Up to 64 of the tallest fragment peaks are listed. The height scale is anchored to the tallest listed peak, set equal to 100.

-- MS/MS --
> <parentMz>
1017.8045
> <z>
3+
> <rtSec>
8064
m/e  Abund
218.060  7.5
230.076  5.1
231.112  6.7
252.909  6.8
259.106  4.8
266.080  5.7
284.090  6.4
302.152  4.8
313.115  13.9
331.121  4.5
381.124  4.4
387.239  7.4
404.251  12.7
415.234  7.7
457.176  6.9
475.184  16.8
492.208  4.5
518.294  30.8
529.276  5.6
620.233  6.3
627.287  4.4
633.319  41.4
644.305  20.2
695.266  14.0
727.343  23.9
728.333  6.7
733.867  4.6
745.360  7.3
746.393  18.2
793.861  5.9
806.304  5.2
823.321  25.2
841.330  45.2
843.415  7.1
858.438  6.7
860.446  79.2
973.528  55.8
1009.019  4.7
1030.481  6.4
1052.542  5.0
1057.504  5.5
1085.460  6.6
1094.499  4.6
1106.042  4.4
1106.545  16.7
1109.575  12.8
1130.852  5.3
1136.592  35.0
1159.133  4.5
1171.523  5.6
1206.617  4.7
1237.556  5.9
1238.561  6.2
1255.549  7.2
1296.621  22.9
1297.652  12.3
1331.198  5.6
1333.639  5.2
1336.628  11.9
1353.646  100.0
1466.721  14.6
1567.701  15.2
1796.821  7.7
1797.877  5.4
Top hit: QFDTYGEPFGINDTIGC(cam)YINLDNGTVK
Confidence: very high
Chemical formula: C135H199N33O46S | Precursor error: -1.7 ppm | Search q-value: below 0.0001 | Protein's organism: Nematostella vectensis | Observed mass: 3050.392 Da | Residues whose order the peaks leave open: Q1-T4, Y5-E7, G10-I11, N12-T14, G24-K27
Fragment assignments:
internal GC(cam)	218.060
internal ND	230.076
b2-17	259.106
internal PFG	302.152
internal NDT-18	313.115
internal NDT	331.121
internal GC(cam)Y	381.124
y4	404.251
internal PFGI	415.234
b4-17	475.184
b4	492.208
y5	518.294
internal PFGIN	529.276
y6	633.319
internal PFGIND	644.305
b6-17	695.266
y13(2+)	733.867
y7	746.393
b7-18	823.321
b7	841.330
y8-17	843.415
y8	860.446
y9	973.528
y19(2+)	1057.504
b9	1085.460
y20(2+)	1106.042
y10	1136.592
b11-18	1237.556
b11-18 iso1	1238.561
b11	1255.549
y11	1296.621
y12-17	1336.628
y12	1353.646
y13	1466.721
y16	1796.821

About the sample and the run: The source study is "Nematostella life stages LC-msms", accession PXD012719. This sample is of Nematostella vectensis origin. Digestion was done with trypsin. Acquisition: HCD on Q Exactive.